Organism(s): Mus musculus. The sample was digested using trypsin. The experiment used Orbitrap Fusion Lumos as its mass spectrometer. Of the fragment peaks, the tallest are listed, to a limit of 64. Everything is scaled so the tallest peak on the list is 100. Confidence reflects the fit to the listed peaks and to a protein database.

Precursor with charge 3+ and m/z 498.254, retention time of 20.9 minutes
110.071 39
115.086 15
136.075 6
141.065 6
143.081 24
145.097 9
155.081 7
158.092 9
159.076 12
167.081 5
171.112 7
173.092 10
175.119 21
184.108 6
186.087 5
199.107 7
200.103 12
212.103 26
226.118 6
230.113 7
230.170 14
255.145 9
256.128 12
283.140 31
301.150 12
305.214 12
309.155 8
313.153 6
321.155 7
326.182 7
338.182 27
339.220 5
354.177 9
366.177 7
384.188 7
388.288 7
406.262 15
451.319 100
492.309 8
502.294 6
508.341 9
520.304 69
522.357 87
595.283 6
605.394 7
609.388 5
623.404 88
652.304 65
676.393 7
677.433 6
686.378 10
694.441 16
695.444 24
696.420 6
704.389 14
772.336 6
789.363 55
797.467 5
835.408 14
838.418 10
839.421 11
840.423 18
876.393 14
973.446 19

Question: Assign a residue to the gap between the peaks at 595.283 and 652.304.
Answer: The two peaks differ by 57.021; this matches glycine (G), residue mass 57.021.

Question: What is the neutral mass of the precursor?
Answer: Neutral mass: 1491.740 Da; formula: (m/z − 1.00728) × 3.

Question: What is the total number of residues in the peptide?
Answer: 10 residues in total.

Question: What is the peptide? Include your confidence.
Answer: (+304.21)-TNPSHGQEYR - 0.99

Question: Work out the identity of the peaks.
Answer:
110.071,immonium H
136.075,immonium Y
158.092,y1-17
175.119,y1
305.214,cleaved tag
321.155,y2-17
338.182,y2
406.262,b1
492.309,a2
502.294,b2-18
520.304,b2
595.283,y4
652.304,y5
676.393,a4
686.378,b4-18
704.389,b4
772.336,y6-17
789.363,y6
876.393,y7
973.446,y8

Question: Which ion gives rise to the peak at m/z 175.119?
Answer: m/z 175.119, ion y1, the last residue (R), charge 1+.

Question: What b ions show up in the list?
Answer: b1, b2 and b4.

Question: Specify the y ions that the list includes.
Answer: y1, y2, y4, y5, y6, y7 and y8.

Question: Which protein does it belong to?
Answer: Interleukin-6 receptor subunit beta (Il6st, Q00560), residues 334 to 343.